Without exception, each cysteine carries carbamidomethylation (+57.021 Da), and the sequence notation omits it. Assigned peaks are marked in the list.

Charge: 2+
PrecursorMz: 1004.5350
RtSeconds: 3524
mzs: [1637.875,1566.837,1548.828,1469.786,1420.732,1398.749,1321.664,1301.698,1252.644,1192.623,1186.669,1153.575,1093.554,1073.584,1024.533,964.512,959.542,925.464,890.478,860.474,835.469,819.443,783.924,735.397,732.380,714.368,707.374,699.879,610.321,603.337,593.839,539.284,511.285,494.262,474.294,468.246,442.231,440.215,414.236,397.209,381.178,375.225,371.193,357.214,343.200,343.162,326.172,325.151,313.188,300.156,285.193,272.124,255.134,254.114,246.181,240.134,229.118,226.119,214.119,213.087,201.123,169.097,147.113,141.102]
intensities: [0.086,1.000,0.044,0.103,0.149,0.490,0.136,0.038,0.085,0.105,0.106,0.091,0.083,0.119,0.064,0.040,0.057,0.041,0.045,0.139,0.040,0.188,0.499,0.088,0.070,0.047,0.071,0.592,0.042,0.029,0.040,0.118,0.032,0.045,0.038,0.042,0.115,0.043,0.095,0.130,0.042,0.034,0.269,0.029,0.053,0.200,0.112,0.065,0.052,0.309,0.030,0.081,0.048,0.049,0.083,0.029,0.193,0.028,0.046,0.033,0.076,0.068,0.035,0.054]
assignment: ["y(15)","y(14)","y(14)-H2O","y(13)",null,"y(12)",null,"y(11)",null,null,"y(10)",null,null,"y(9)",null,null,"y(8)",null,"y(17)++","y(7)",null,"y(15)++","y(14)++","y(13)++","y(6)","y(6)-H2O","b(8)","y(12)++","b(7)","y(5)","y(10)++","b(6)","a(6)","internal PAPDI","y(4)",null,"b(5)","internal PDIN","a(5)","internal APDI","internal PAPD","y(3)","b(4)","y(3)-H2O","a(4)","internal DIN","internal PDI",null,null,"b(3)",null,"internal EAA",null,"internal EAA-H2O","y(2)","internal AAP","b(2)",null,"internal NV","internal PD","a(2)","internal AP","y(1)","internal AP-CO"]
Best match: VEAAAPAPDINVKEEVEVK
Certainty: very strong
PTMs: none | Molecular formula: C88H146N22O31 | Calculated monoisotopic mass: 2007.0524 Da | Mass error: +1.5 ppm | Backbone bonds with an ion: 17 of 18 | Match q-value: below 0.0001

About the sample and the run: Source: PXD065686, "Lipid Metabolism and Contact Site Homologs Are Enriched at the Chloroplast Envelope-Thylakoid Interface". The sample was sourced from Lathyrus oleraceus. The protease used was trypsin. Acquisition was done on Orbitrap Eclipse.